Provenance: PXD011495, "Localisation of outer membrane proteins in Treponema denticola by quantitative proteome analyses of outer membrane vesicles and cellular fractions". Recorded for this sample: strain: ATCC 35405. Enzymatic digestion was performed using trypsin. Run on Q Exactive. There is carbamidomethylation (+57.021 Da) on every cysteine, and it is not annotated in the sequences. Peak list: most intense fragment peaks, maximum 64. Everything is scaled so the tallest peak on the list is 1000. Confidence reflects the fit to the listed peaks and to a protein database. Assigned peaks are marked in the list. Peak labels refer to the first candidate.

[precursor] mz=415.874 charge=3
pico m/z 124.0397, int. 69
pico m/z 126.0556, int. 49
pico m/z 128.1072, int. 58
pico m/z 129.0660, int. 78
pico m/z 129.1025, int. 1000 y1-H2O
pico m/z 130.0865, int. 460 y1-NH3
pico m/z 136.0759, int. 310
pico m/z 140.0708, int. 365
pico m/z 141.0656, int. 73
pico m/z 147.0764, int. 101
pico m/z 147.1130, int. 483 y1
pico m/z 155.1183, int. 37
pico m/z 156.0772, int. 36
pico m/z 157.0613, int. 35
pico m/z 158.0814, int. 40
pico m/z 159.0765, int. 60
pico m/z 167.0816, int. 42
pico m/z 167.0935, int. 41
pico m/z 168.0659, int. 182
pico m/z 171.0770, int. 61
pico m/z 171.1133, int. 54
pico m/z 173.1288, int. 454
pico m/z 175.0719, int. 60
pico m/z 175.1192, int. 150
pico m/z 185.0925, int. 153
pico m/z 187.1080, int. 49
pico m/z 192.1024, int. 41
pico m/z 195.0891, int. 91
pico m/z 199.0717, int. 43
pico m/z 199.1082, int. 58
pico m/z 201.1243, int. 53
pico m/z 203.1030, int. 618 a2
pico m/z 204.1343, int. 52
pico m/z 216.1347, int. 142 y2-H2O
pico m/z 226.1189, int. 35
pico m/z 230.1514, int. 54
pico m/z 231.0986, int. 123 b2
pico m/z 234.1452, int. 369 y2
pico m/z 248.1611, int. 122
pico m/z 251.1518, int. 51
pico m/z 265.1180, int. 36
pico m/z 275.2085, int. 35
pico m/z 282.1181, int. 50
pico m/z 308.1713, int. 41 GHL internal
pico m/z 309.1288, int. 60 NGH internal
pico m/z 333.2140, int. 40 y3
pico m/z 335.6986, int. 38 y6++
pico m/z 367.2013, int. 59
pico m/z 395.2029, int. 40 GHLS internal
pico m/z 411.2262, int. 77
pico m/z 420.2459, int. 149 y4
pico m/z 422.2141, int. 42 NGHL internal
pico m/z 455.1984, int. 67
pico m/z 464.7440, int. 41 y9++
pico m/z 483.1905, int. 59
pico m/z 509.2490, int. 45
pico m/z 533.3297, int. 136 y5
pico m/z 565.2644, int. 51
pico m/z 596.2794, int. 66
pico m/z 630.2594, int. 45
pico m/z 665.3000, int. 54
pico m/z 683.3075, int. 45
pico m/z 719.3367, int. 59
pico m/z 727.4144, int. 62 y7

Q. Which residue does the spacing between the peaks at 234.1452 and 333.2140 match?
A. Measured gap 99.0688 versus residue mass 99.0684: a match to valine (V).

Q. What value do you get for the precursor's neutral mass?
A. Result 1244.600 Da; calc: (m/z − 1.00728) × 3.

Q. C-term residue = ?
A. K, lysine.

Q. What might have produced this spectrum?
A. TESSNGHLSVSK, 0.99